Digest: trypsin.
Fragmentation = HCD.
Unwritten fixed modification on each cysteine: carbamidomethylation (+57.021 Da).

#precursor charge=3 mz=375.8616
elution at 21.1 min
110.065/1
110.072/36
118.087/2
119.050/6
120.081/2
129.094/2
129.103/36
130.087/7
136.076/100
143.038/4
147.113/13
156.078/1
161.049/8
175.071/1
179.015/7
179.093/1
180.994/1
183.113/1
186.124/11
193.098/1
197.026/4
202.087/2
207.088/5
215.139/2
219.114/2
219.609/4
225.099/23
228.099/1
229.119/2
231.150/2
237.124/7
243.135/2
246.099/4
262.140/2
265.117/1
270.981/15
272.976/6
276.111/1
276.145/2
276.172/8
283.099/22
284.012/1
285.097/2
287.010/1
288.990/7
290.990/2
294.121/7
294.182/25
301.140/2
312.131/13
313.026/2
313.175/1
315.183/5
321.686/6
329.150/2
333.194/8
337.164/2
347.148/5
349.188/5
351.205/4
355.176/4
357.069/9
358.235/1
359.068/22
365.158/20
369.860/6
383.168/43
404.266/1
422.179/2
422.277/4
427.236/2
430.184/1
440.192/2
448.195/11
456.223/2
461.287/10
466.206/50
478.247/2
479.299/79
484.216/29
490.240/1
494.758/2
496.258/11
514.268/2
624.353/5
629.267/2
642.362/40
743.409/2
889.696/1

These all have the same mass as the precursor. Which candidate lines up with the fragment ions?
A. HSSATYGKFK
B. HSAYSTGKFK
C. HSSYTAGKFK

A
Ion matches (b and y): 13 for A, 7 for B and 8 for C.

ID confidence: 99%
Assignments: imm Y at 136.076, y4 at 479.299, b5-H2O at 466.206, b4 at 383.168, y5 at 642.362, y1-H2O at 129.103, imm H at 110.072, b5 at 484.216, y2 at 294.182, b2 at 225.099, b4-H2O at 365.158, y1 at 147.113, b3 at 312.131, int(GK) at 186.124, int(YGKF) at 496.258, y4-H2O at 461.287, y2-H2O at 276.172, int(GKF) at 333.194, b3-H2O at 294.121, int(TY-CO) at 237.124, y1-NH3 at 130.087, prec-H2O^3+ at 369.860, y5^2+ at 321.686, b2-H2O at 207.088, int(YGK) at 349.188, y3 at 422.277, a4 at 355.176, y6 at 743.409, b6-H2O at 629.267, a5 at 456.223, y9^2+ at 494.758, imm F at 120.081, y3-H2O at 404.266, b9^2+ at 490.240, y5-NH3^2+ at 313.175, int(SS) at 175.071, int(TY) at 265.117